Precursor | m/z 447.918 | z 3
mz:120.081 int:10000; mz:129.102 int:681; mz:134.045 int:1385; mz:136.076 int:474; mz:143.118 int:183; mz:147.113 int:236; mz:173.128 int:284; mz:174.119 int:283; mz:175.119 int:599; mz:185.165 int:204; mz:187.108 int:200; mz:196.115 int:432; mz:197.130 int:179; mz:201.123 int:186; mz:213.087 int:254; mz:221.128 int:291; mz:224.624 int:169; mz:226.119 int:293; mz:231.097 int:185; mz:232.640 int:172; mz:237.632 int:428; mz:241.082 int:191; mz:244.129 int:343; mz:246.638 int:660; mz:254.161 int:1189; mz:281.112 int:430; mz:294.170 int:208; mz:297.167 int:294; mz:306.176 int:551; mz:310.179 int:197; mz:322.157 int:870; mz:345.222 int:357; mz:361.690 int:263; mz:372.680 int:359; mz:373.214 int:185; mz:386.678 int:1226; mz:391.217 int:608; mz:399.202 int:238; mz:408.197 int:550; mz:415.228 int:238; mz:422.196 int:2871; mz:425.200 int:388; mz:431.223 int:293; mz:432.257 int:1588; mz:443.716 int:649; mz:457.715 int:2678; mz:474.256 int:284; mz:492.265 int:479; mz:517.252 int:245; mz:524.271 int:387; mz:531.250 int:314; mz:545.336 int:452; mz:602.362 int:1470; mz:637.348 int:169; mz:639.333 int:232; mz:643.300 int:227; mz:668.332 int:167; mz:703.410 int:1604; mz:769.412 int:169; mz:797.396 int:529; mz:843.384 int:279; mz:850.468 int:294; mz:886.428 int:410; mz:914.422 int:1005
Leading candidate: RPHTFTGLSGLR
Confidence in the match: very strong
Elemental formula: C59H96N20O16
Calculated mass: 1340.7313 Da
Share of listed intensity explained: 53%
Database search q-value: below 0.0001
Protein: Insulin-like growth factor-binding protein complex acid labile subunit (IGFALS, P35858)
Location: 402-413
Taxon: Homo sapiens
Measured neutral mass: 1340.732 Da
Marked peaks:
imm F: 120.081
y7: 703.410
y4: 432.257
y6: 602.362
b2: 254.161
b4^2: 246.638
b3: 391.217
y1: 175.119
b7: 797.396
b4: 492.265
y5: 545.336
b3^2: 196.115
b4-H2O^2: 237.632
y3: 345.222
y8: 850.468
b4-H2O: 474.256
internal-LS-CO: 173.128
b6-H2O^2: 361.690
y4-NH3: 415.228
b7^2: 399.202
b5: 639.333
b3-H2O^2: 187.108
internal-LS: 201.123
b3-H2O: 373.214
a7: 769.412

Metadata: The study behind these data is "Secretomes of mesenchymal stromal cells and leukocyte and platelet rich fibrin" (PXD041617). Organism: Homo sapiens. The sample: material: L-PRF conditioned medium; extract: conditioned medium, 3 kDa ultrafiltration. The protein sample was treated with trypsin for digestion. The instrument in this experiment was LTQ Orbitrap Elite; ions were fragmented by HCD.